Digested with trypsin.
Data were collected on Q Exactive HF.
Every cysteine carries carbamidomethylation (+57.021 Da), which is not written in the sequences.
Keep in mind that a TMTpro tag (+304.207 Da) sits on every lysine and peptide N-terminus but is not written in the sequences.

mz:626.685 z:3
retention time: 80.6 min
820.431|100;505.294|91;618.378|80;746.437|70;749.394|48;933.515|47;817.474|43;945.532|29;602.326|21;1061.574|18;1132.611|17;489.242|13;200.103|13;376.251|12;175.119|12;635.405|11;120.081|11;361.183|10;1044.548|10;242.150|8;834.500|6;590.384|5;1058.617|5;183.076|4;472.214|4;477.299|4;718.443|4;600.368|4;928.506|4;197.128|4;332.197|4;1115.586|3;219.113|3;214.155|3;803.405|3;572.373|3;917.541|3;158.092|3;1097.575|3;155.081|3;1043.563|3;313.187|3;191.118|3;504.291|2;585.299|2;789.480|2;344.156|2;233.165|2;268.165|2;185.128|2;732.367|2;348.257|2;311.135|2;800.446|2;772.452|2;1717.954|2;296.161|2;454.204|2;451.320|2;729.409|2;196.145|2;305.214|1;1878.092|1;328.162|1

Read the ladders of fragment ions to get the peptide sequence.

The 3+ precursor at m/z 626.685 corresponds to a neutral mass of 1877.033 Da.

y fragments, read from the C-terminus, starting with one water and one proton (19.018):
y1 175.119: +156.101 = R
y? 361.183: +186.064 = a gap, perhaps W, or A + D, or E + G
y? 489.242: +128.059 = Q
y? 602.326: +113.084 = L/I
y? 749.394: +147.068 = F
y? 820.431: +71.037 = A
y? 933.515: +113.084 = L/I
y? 1061.574: +128.059 = Q
y? 1132.611: +71.037 = A
Spacing between the final y ion and MH+: 745.43 = a gap that this step does not resolve

b-ion series, N-terminus onward, starting at 1.007 (a proton):
b1 376.251: +375.244 = A with the terminal +304.21
b2 505.294: +129.043 = E
b3 618.378: +113.084 = L/I
b4 746.437: +128.059 = Q
b5 817.474: +71.037 = A
b6 945.532: +128.058 = Q
b7 1058.617: +113.085 = L/I

Reading, N- to C-terminus: AELQAQLAFLQ(186.064 Da)R (unresolved stretches are given as masses). L stands for leucine or isoleucine, which have the same mass.

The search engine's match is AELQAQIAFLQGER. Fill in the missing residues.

- GE: calculated 186.064, observed 186.064
Whole peptide: calculated 1877.033 Da, measured 1877.033.

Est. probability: 0.99
Peak labels: y7 at 820.431, b2 at 505.294, b3 at 618.378, b4 at 746.437, y6 at 749.394, y8 at 933.515, b5 at 817.474, b6 at 945.532, y5 at 602.326, y9 at 1061.574, y10 at 1132.611, y4 at 489.242, QA internal at 200.103, b1 at 376.251, y1 at 175.119, Imm-F at 120.081, y3 at 361.183, y9-NH3 at 1044.548, LQ internal at 242.150, a3 at 590.384, b7 at 1058.617, y4-NH3 at 472.214, a2 at 477.299, a4 at 718.443, b3-H2O at 600.368, b6-NH3 at 928.506, IAF internal at 332.197, y10-NH3 at 1115.586, AF internal at 219.113, LQ-CO internal at 214.155, y7-NH3 at 803.405, a6 at 917.541, y1-NH3 at 158.092, y9-H2O at 1043.563, LQA internal at 313.187, AF-CO internal at 191.118, y5-NH3 at 585.299, a5 at 789.480, y3-NH3 at 344.156, IA internal at 185.128, y6-NH3 at 732.367, a1 at 348.257, b5-NH3 at 800.446, b4-NH3 at 729.409, cleaved tag at 305.214, QAQ internal at 328.162